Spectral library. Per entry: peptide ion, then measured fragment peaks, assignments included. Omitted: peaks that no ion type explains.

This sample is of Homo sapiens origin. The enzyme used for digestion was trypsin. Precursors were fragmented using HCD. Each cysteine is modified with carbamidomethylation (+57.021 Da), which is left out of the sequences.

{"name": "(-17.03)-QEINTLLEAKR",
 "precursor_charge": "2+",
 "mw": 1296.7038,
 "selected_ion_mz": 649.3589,
 "ions": [[101.071, 19.2, "imm. Q"], [102.055, 42.2, "imm. E"], [158.092, 12.4, "y1-NH3"], [175.119, 91.9, "y1"], [213.088, 15.9, "a2"], [241.081, 13.1, "b2"], [311.170, 16.4, "int(INT-H2O)"], [326.171, 12.4, "a3"], [329.181, 13.3, "int(INT)"], [354.167, 12.5, "b3"], [374.250, 45.4, "y3"], [503.293, 59.7, "y4"], [551.245, 50.1, "b5-H2O"], [569.257, 34.1, "b5"], [598.364, 14.0, "y5-H2O"], [616.377, 100.0, "y5"], [664.323, 10.7, "b6-H2O"], [729.461, 68.0, "y6"], [830.507, 49.3, "y7"], [944.549, 42.4, "y8"]]}
Chance of being right: 99%

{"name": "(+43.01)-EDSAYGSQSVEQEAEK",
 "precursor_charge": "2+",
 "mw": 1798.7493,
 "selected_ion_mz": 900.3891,
 "ions": [[101.071, 5.4, "imm. Q"], [102.055, 19.7, "imm. E"], [129.103, 15.8, "y1-H2O"], [130.086, 12.9, "y1-NH3"], [136.076, 27.4, "imm. Y"], [145.061, 12.7, "a1"], [147.113, 20.1, "y1"], [159.076, 4.4, "int(SA)"], [173.056, 60.3, "b1"], [201.087, 6.3, "int(EA)"], [240.098, 8.5, "int(EQ-H2O)"], [256.093, 16.1, "int(DSA-H2O)"], [258.109, 18.7, "int(EQ)"], [258.145, 11.0, "y2-H2O"], [274.105, 4.5, "int(DSA)"], [276.156, 10.7, "y2"], [288.083, 34.3, "b2"], [329.147, 6.0, "int(QEA)"], [347.121, 7.4, "a3"], [347.193, 19.1, "y3"], [357.105, 100.0, "b3-H2O"], [375.116, 21.3, "b3"], [428.142, 62.7, "b4-H2O"], [446.153, 12.9, "b4"], [476.237, 11.3, "y4"], [587.266, 9.3, "y5-NH3"], [604.295, 11.5, "y5"], [609.220, 5.3, "b5"], [733.338, 20.8, "y6"], [832.400, 6.2, "y7"], [919.438, 16.9, "y8"], [1134.523, 5.3, "y10"], [1135.532, 5.3, "y10 13C"], [1191.548, 14.1, "y11"]]}
Chance of being right: 99%

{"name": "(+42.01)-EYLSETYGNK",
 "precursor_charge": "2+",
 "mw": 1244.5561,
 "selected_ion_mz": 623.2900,
 "ions": [[129.103, 6.2, "y1-H2O"], [136.076, 59.1, "imm. Y"], [144.066, 4.3, "a1"], [147.113, 4.1, "y1"], [172.061, 8.0, "b1"], [173.128, 1.6, "int(LS-CO)"], [201.124, 4.2, "int(LS)"], [244.129, 1.5, "y2-NH3"], [249.161, 16.6, "int(YL-CO)"], [261.156, 8.4, "y2"], [277.155, 10.5, "int(YL)"], [318.178, 8.9, "y3"], [335.125, 52.2, "b2"], [364.185, 2.3, "int(YLS)"], [420.211, 2.3, "a3"], [447.224, 1.8, "y8-H2O++"], [448.210, 14.1, "b3"], [456.228, 4.0, "y8++"], [481.242, 7.1, "y4"], [528.757, 9.0, "y9-H2O++"], [535.244, 4.0, "b4"], [537.762, 12.8, "y9++"], [582.291, 13.6, "y5"], [614.280, 2.3, "precursor-H2O++"], [711.335, 15.2, "y6"], [747.316, 3.2, "b6-H2O"], [780.359, 6.2, "y7-H2O"], [798.365, 100.0, "y7"], [893.438, 1.4, "y8-H2O"], [911.449, 29.9, "y8"], [1074.520, 9.7, "y9"]]}
Chance of being right: 99%

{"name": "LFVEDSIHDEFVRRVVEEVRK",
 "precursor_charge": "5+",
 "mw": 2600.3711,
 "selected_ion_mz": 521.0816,
 "ions": [[102.055, 6.0, "imm. E"], [110.072, 5.0, "imm. H"], [120.081, 100.0, "imm. F"], [129.102, 5.4, "y1-H2O"], [130.087, 3.9, "y1-NH3"], [147.113, 7.2, "y1"], [201.124, 19.1, "int(SI)"], [219.149, 28.3, "int(FV-CO)"], [229.119, 9.6, "int(VE)"], [233.165, 35.8, "a2"], [247.144, 6.9, "int(FV)"], [261.160, 10.6, "b2"], [402.283, 5.5, "y3"], [515.967, 6.5, "y12+++"], [554.310, 4.7, "y13+++"], [599.996, 14.1, "y14+++"], [637.690, 5.2, "y15+++"], [666.701, 21.8, "y16+++"], [705.044, 50.0, "y17+++"], [748.058, 66.1, "y18+++"], [773.448, 5.5, "y12++"], [781.082, 9.0, "y19+++"]]}
Chance of being right: 99%

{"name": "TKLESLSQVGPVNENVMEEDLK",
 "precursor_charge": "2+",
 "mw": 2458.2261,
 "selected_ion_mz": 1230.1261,
 "ions": [[375.225, 13.8, "y3"], [472.281, 7.2, "b4"], [559.312, 7.8, "b5"], [633.316, 9.0, "y5"], [672.395, 25.3, "b6"], [759.427, 10.5, "b7"], [764.351, 27.7, "y6"], [887.486, 31.2, "b8"], [968.538, 8.8, "b9-H2O"], [969.543, 9.5, "b9-H2O 13C"], [986.556, 72.7, "b9"], [1043.579, 21.4, "b10"], [1221.608, 30.4, "precursor-NH3++"], [1416.673, 29.6, "y12"], [1473.688, 100.0, "y13"], [1572.761, 32.8, "y14"], [1787.853, 28.3, "y16"]]}
Chance of being right: 99%